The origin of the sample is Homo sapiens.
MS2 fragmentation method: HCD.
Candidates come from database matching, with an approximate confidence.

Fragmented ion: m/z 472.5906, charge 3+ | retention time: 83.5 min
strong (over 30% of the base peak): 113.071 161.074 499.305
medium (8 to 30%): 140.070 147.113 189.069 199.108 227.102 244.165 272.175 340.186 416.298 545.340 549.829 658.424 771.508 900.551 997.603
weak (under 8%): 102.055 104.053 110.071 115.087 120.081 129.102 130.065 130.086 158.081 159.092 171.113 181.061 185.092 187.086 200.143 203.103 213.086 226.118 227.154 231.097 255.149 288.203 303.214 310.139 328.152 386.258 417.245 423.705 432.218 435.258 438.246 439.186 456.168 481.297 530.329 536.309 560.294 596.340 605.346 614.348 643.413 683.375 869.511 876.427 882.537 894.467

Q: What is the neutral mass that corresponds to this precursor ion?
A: The value is 1414.750 Da, the product of (m/z − 1.00728) and 3.

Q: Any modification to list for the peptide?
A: Modifications to report: none.

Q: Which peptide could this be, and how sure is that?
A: GMETPELIELRK [confident, 99%]

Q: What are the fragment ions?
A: immonium E (102.055) | immonium M (104.053) | y1-H2O (129.102) | y1-NH3 (130.086) | y1 (147.113) | a2 (161.074) | internal-TP-CO (171.113) | b2 (189.069) | internal-TP (199.108) | internal-ET-CO (203.103) | internal-ET-H2O (213.086) | internal-PE (227.102) | internal-ET (231.097) | y2 (303.214) | internal-ETP-H2O (310.139) | internal-ETP (328.152) | internal-PEL (340.186) | y6 2+ (386.258) | y3 (416.298) | y8 2+ (499.305) | y4 (545.340) | y9 2+ (549.829) | y10-H2O 2+ (605.346) | y10 2+ (614.348) | y5 (658.424) | y6 (771.508) | y7-H2O (882.537) | y7 (900.551) | y8 (997.603)

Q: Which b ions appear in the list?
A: b2.

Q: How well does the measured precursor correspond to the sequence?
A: Calc. m/z 472.5903, error +0.7 ppm.

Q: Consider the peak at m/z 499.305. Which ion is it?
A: The peak at m/z 499.305 belongs to y8 2+, i.e. the last 8 residues (PELIELRK), charge 2+.